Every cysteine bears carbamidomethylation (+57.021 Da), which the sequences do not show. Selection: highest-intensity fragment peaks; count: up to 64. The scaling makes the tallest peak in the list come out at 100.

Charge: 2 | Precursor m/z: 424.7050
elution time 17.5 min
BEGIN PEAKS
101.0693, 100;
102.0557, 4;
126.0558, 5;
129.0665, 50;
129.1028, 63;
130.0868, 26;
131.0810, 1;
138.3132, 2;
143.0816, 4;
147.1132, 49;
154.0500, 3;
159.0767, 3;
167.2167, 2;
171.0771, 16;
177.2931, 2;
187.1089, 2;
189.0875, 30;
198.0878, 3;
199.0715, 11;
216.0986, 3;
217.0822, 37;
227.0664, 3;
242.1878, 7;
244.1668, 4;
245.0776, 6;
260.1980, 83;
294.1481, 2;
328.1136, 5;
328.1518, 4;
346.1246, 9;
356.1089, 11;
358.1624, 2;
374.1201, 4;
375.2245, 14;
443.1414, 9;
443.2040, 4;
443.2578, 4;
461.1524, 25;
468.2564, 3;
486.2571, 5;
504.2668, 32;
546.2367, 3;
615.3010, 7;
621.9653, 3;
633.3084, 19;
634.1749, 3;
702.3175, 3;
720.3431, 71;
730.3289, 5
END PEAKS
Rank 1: GASEEDLK 99%
Chemical formula: C34H57N9O16
Mass error: +3.7 ppm
Cleavages seen: 6 of 7
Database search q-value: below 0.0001
Fragment ions:
BEGIN PEAKS
101.0693, 100 "a2";
102.0557, 4 "imm E";
126.0558, 5 "?";
129.0665, 50 "b2";
129.1028, 63 "y1-H2O";
130.0868, 26 "y1-NH3";
131.0810, 1 "internal AS-CO";
138.3132, 2 "?";
143.0816, 4 "?";
147.1132, 49 "y1";
154.0500, 3 "?";
159.0767, 3 "internal AS";
167.2167, 2 "?";
171.0771, 16 "?";
177.2931, 2 "?";
187.1089, 2 "?";
189.0875, 30 "internal SE-CO";
198.0878, 3 "b3-H2O";
199.0715, 11 "internal SE-H2O";
216.0986, 3 "b3";
217.0822, 37 "internal SE";
227.0664, 3 "internal ED-H2O";
242.1878, 7 "y2-H2O";
244.1668, 4 "?";
245.0776, 6 "internal ED";
260.1980, 83 "y2";
294.1481, 2 "?";
328.1136, 5 "internal SEE-H2O";
328.1518, 4 "?";
346.1246, 9 "internal SEE";
356.1089, 11 "internal EED-H2O";
358.1624, 2 "internal EDL";
374.1201, 4 "internal EED";
375.2245, 14 "y3";
443.1414, 9 "?";
443.2040, 4 "?";
443.2578, 4 "?";
461.1524, 25 "internal SEED";
468.2564, 3 "?";
486.2571, 5 "y4-H2O";
504.2668, 32 "y4";
546.2367, 3 "?";
615.3010, 7 "y5-H2O";
621.9653, 3 "?";
633.3084, 19 "y5";
634.1749, 3 "?";
702.3175, 3 "?";
720.3431, 71 "y6";
730.3289, 5 "?"
END PEAKS

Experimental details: The sample: material: cell pellet. The protein sample was treated with trypsin for digestion. MS/MS acquired on Q Exactive.